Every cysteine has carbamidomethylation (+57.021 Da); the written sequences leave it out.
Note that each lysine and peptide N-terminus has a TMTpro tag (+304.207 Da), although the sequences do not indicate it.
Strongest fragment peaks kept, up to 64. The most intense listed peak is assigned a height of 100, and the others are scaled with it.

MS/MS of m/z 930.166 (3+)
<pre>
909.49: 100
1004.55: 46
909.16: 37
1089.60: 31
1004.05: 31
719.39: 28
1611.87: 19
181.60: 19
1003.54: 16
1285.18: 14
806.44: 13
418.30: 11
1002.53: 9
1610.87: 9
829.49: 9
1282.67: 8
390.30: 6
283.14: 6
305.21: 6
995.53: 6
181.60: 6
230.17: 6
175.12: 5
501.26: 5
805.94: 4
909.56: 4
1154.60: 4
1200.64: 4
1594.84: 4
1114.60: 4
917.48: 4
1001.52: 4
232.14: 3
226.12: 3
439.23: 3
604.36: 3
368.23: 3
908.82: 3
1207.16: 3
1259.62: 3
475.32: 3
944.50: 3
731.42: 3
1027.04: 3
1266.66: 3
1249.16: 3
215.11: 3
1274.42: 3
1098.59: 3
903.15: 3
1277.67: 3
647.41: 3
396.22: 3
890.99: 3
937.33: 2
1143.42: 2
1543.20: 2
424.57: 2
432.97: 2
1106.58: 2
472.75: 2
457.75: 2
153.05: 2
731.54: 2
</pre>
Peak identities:
ion	m/z
y_1 +R	175.12
y_2 +G	232.14
y_8	829.49
y_10 +PY	1089.60
b_1 +I	418.30
b_2 +G	475.32
b_3 +E	604.36
b_4 +D	719.39
b_6 +PQ	944.50
b_7 +G	1001.52
b_8 +I	1114.60
y_2-17	215.11
y_15-64	1610.87
a_1	390.30
precursor-64^3+	908.82
PQG internal	283.14
PQGI internal	396.22
IPNN internal	439.23
tag ion	305.21
Best candidate: IGEDPQGIPNNLM[Oxidation]PYVSQVAIGR, 90%
Calculated monoisotopic mass: 2787.4550 Da
Intensity explained: 25%
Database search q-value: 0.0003
Source protein: UDP-glucose 4-epimerase (Gale, Q8R059)
Residues: 196-218
Neutral mass: 2787.476 Da

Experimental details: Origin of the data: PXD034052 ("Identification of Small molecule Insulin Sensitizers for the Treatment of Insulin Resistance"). Species sampled: Mus musculus. Protease used: trypsin. The fragmentation method was HCD, and the measurements were made on Orbitrap Eclipse.